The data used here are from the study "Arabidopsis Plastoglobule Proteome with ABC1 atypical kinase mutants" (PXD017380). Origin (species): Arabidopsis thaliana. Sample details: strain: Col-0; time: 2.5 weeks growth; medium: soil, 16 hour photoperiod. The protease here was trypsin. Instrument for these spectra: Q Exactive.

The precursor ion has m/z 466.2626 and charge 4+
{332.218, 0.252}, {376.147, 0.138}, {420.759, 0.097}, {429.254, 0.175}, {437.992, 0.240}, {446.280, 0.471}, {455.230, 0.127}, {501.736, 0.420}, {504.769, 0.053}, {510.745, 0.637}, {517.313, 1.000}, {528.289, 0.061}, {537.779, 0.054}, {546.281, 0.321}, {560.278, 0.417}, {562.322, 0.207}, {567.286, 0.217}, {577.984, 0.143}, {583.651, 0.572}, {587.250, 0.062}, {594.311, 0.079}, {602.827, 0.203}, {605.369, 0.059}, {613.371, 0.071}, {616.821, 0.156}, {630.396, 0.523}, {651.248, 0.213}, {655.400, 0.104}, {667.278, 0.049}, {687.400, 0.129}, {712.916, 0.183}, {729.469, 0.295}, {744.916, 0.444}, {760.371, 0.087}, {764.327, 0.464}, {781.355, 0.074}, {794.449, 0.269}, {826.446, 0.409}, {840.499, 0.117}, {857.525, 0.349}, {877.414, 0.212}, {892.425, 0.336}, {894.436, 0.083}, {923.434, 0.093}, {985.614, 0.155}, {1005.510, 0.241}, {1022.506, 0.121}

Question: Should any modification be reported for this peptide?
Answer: Yes; oxidation on M5.

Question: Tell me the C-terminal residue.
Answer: The residue is lysine (K).

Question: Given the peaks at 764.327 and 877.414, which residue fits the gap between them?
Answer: Here the gap is 113.087, a match for leucine or isoleucine (L/I) with its residue mass of 113.084.

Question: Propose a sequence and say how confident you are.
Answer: IPYDM(+15.99)QLKQVLANGKK, 0.99

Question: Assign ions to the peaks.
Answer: 437.99 (y15++++) | 446.28 (y4) | 517.31 (y5) | 567.29 (b9++) | 583.65 (y15+++) | 605.37 (y11-NH3++) | 613.37 (y6-NH3) | 616.82 (b10++) | 630.40 (y6) | 651.25 (int(PYDM(+15.99)Q)) | 655.40 (y12-CH4SO++) | 687.40 (y12++) | 712.92 (y13-CH4SO++) | 729.47 (y7) | 744.92 (y13++) | 764.33 (b6) | 794.45 (y14-CH4SO++) | 826.45 (y14++) | 840.50 (y8-NH3) | 857.53 (y8) | 877.41 (b7) | 985.61 (y9) | 1005.51 (b8)